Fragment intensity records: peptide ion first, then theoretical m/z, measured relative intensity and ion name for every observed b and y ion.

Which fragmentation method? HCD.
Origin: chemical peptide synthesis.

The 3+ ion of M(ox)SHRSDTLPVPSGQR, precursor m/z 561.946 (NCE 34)
[175.119,8] = y1
[235.075,1] = b2
[272.646,18] = y5^2+
[360.199,3] = y3
[365.650,15] = b6^2+
[370.706,1] = y7^2+
[416.174,26] = b7^2+
[447.231,10] = y4
[472.716,14] = b8^2+
[521.243,9] = b9^2+
[544.284,100] = y5
[643.352,7] = y6
[725.381,1] = y13^2+
[730.294,5] = b6
[740.405,53] = y7
[831.341,15] = b7
[944.425,24] = b8
[1140.547,2] = b10

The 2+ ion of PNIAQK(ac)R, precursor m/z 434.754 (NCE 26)
[175.119,10] = y1
[212.103,86] = b2
[325.187,19] = b3
[329.206,1] = y5^2+
[345.224,8] = y2
[386.227,3] = y6^2+
[396.224,4] = b4
[473.283,40] = y3
[544.320,100] = y4
[657.404,64] = y5
[771.447,63] = y6

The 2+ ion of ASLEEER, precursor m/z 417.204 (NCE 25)
[159.076,26] = b2
[175.119,6] = y1
[272.160,2] = b3
[304.162,13] = y2
[338.169,44] = y5^2+
[381.685,12] = y6^2+
[401.203,3] = b4
[433.204,36] = y3
[562.247,100] = y4
[675.331,82] = y5
[762.363,30] = y6

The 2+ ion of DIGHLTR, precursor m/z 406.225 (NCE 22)
[175.119,4] = y1
[229.118,16] = b2
[263.658,28] = y4^2+
[276.167,10] = y2
[286.140,3] = b3
[292.169,98] = y5^2+
[348.711,47] = y6^2+
[389.251,24] = y3
[423.199,10] = b4
[526.310,12] = y4
[536.283,4] = b5
[583.331,100] = y5
[637.330,2] = b6

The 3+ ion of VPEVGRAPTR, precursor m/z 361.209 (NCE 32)
[175.119,27] = y1
[187.113,1] = y3^2+
[197.128,2] = b2
[326.171,3] = b3
[329.193,9] = y6^2+
[373.219,9] = y3
[378.727,60] = y7^2+
[443.249,100] = y8^2+
[444.257,20] = y4
[491.775,90] = y9^2+
[600.358,2] = y5
[657.379,1] = y6

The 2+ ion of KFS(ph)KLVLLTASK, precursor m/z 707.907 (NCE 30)
[147.113,70] = y1
[234.145,100] = y2
[276.171,83] = b2
[305.182,44] = y3
[366.237,15] = y7^2+
[406.230,80] = y4
[519.314,44] = y5
[570.325,17] = y10^2+
[632.398,67] = y6
[643.860,59] = y11^2+
[731.466,56] = y7
[783.416,22] = b6
[844.550,46] = y8
[896.500,22] = b7
[972.645,69] = y9
[1009.585,20] = b8
[1286.712,24] = y11

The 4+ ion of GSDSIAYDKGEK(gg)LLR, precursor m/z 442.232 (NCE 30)
[145.061,18] = b2
[175.119,18] = y1
[260.088,3] = b3
[288.203,14] = y2
[347.120,6] = b4
[401.287,12] = y3
[460.204,4] = b5
[479.296,30] = y7^2+
[536.809,43] = y8^2+
[618.341,62] = y9^2+
[643.425,7] = y4
[653.859,100] = y10^2+
[710.401,11] = y11^2+
[772.468,9] = y5
[829.489,34] = y6
[957.584,4] = y7
[1072.611,4] = y8

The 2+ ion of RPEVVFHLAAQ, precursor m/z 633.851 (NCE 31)
[147.076,9] = y1
[218.114,7] = y2
[254.161,2] = b2
[289.151,4] = y3
[383.204,2] = b3
[393.219,1] = y7^2+
[402.235,4] = y4
[433.238,100] = b7^2+
[482.272,2] = b4
[489.780,58] = b8^2+
[525.298,82] = b9^2+
[539.294,4] = y5
[560.817,44] = b10^2+
[581.341,5] = b5
[728.409,28] = b6
[865.468,18] = b7
[978.552,6] = b8
[1049.589,3] = b9
[1120.626,2] = b10

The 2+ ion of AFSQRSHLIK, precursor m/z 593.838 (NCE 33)
[147.113,53] = y1
[219.113,10] = b2
[260.197,39] = y2
[373.281,9] = y3
[407.701,77] = b7^2+
[441.269,2] = y7^2+
[464.243,100] = b8^2+
[484.785,10] = y8^2+
[510.340,4] = y4
[520.785,31] = b9^2+
[558.320,8] = y9^2+
[590.305,4] = b5
[677.337,7] = b6
[753.473,2] = y6
[814.395,58] = b7
[881.532,3] = y7
[927.480,51] = b8
[968.564,21] = y8
[1040.564,21] = b9